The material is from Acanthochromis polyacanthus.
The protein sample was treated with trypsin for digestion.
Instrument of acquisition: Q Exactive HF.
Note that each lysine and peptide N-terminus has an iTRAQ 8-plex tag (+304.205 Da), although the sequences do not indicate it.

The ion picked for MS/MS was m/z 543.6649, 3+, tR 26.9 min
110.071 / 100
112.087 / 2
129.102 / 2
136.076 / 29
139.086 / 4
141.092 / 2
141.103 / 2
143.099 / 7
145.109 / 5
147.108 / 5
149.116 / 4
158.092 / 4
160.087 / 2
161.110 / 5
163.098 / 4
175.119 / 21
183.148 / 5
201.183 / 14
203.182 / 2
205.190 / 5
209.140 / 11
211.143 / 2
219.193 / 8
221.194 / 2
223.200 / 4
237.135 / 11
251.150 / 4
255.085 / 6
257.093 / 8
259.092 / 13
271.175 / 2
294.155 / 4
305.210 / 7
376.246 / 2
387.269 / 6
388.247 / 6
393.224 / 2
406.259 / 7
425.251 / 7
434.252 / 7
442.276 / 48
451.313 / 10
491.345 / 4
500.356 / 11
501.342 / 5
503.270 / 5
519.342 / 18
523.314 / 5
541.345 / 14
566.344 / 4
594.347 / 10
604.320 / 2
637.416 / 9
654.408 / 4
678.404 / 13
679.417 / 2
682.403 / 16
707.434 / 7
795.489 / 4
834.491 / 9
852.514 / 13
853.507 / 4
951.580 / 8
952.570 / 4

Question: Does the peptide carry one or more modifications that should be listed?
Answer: No, nothing to report.

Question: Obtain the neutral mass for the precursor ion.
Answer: Computed: 1627.973 Da. Method: (m/z − 1.00728) × 3.

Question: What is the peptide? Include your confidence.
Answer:
1. TLYIGVHVPLGR	high

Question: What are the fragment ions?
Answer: {"imm. H": 110.071, "imm. R-NH3": 112.087, "imm. Y": 136.076, "y1-NH3": 158.092, "y1": 175.119, "int. PL-CO": 183.148, "int. VH-CO": 209.140, "int. PL": 211.143, "int. VH": 237.135, "y5^2+": 271.175, "int. GVH": 294.155, "whole tag": 305.210, "int. GVHV": 393.224, "b1": 406.259, "y4-NH3": 425.251, "y4": 442.276, "a2": 491.345, "b2": 519.342, "y5": 541.345, "a3": 654.408, "y6": 678.404, "b3": 682.403, "b4": 795.489, "y8": 834.491, "b5": 852.514, "b6": 951.580}

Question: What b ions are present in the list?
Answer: b1, b2, b3, b4, b5 and b6.

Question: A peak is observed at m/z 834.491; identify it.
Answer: At m/z 834.491 the ion is y8, which denotes the last 8 residues (GVHVPLGR), charge 1+.

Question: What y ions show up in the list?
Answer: y1, y4, y5, y6 and y8.